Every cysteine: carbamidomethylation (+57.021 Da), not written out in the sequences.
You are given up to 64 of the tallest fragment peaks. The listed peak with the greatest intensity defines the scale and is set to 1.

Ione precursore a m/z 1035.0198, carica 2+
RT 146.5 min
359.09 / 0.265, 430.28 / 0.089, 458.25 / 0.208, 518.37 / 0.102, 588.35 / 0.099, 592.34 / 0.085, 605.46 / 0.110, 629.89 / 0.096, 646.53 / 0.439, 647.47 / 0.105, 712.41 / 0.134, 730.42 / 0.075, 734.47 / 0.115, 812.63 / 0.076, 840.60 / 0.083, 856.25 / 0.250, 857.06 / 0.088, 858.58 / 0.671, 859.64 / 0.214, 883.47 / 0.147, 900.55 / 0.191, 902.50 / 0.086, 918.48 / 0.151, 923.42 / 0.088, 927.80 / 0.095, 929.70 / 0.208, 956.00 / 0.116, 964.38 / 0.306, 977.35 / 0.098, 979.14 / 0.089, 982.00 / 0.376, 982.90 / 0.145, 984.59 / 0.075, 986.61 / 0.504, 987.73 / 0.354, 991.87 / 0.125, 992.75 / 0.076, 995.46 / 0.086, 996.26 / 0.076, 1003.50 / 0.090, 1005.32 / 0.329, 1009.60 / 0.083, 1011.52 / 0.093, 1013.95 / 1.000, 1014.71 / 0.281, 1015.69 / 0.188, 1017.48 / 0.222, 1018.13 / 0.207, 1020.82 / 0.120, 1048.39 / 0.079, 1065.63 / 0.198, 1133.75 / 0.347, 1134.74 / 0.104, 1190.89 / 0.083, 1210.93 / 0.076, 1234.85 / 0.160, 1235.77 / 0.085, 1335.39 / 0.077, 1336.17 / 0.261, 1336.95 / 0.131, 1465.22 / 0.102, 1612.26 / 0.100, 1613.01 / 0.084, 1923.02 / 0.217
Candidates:
- (carb)-VTDVFETTFGAPDMRLVK	85%
- none of these	15%
PTMs: carbamylation on the N-terminus
Elemental formula: C92H145N23O29S
Theoretical neutral mass: 2068.0299 Da
Intensity explained: 45%
Bond coverage: 12 of 17
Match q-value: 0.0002
Species: Bacillus subtilis
Observed mass: 2068.025 Da
Order not fixed by the main ion series: T2-D3, P12-D13, M14-V17
Labelled peaks: {"646.53": "y5", "858.58": "y7", "929.70": "y8", "986.61": "y9", "1133.75": "y10", "1234.85": "y11", "964.38": "y17^2+", "359.09": "b3", "458.25": "b4", "605.46": "b5", "734.47": "b6", "1923.02": "b17", "840.60": "y7-H2O", "918.48": "b8-H2O", "1065.63": "b9-H2O", "430.28": "a4", "856.25": "y15^2+ or b15^2+", "647.47": "y5 iso1", "859.64": "y7 iso1", "987.73": "y9 iso1", "1134.74": "y10 iso1", "1235.77": "y11 iso1"}

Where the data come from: The biological material was derived from Bacillus subtilis subsp. subtilis str. 168. Digestion protease: trypsin. Fragmentation = CID. Fragment masses are of low resolution, good to about 0.5 m/z.